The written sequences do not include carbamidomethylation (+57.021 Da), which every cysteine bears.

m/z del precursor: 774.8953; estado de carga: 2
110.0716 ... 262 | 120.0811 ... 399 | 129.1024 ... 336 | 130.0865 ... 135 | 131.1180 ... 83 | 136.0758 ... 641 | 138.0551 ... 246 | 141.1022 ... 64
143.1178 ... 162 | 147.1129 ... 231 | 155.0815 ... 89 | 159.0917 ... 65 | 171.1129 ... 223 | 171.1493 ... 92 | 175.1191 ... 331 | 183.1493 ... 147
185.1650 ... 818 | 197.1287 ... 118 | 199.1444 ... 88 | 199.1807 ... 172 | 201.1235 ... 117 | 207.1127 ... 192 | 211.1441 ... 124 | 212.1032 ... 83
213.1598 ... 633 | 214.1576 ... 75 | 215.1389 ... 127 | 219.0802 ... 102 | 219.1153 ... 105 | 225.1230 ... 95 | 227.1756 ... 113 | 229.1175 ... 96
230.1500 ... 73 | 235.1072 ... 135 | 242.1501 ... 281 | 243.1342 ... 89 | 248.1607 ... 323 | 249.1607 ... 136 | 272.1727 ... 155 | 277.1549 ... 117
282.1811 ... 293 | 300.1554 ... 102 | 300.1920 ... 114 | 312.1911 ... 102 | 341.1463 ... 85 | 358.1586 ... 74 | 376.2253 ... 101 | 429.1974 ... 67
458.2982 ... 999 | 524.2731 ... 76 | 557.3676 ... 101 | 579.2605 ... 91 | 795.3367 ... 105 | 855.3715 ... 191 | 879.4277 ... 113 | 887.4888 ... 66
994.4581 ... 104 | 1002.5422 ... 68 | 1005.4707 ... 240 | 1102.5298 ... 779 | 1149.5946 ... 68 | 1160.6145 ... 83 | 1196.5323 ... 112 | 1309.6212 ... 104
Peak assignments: 147.1129 (y1+ +K); 248.1607 (y2+ +T); 579.2605 (y5+ +SED); 795.3367 (y7+ +TN[+0.9840]); 1005.4707 (y9+ +PI); 1102.5298 (y10+ +P); 213.1598 (b2+ +VI); 300.1920 (b3+ +S); 129.1024 (y1-H2O+); 130.0865 (y1-NH3+); 230.1500 (y2-H2O+); 282.1811 (b3-H2O+); 185.1650 (a2+); 312.1911 (internal-PIT); 524.2731 (internal-PPITN[+0.9840]); 120.0811 (Imm-F)
Best hit: VISFPPITN[+0.9840]SEDTK (fairly high, 95%)
Formula: C69H109N15O25
Calculated mass: 1547.7719 Da
Precursor error: +2.7 ppm
Bond coverage: 8 of 13
Precursor neutral mass: 1547.776 Da
Stretches of unproven order: V1-I2, P6-I7, T8-N9, S10-D12

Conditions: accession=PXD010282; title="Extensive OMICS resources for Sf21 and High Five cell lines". Species listed for the study: Spodoptera frugiperda and Trichoplusia ni. Recorded for this sample: strain: Sf21; material: cells; extract: tryptic peptides, high pH reversed-phase prefractionated; method: MaxQuant Andromeda peak list, HCD FTMS. The enzyme used for digestion was trypsin. Multiply charged fragments may be listed at their singly charged m/z, since the data were charge-deconvoluted.